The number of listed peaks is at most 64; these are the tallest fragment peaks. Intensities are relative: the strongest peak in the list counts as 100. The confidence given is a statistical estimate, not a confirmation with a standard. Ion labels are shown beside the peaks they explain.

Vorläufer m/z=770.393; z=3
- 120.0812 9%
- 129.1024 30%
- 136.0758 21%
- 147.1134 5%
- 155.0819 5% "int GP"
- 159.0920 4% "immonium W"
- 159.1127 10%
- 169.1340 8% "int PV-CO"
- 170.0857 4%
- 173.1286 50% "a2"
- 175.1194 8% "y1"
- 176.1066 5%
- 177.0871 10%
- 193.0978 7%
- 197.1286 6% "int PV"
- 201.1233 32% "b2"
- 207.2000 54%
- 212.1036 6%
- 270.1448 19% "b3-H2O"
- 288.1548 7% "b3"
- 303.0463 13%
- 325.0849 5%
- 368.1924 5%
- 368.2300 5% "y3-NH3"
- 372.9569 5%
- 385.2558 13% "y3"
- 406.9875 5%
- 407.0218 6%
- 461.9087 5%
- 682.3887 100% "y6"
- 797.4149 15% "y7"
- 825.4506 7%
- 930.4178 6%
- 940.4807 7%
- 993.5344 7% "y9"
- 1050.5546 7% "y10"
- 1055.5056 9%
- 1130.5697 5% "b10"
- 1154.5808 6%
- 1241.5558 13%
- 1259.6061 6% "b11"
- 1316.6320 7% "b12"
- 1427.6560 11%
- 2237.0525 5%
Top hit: SLSVWQRSGEEGPVDPAEPIR
Assignment confidence: 0.90
Runners-up: nothing close
Matched intensity: 53% | Bond coverage: 9 of 20 | Observed mass: 2308.157 Da | Residues the ladder does not order: S1-L2, V4-E10, P13-V14, P16-E18, P19-I20

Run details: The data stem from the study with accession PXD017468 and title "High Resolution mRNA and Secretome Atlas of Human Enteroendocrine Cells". The sample analysed here came from Homo sapiens. Experimental condition: material: organoid conditioned medium; treatment: forskolin; dose: 10 µM; time: 24 h secretion after 5 days differentiation; extract: 10 kDa filtrate, endogenous peptides. The digestion used trypsin. Fragmentation was carried out by HCD, with Q Exactive HF as the instrument.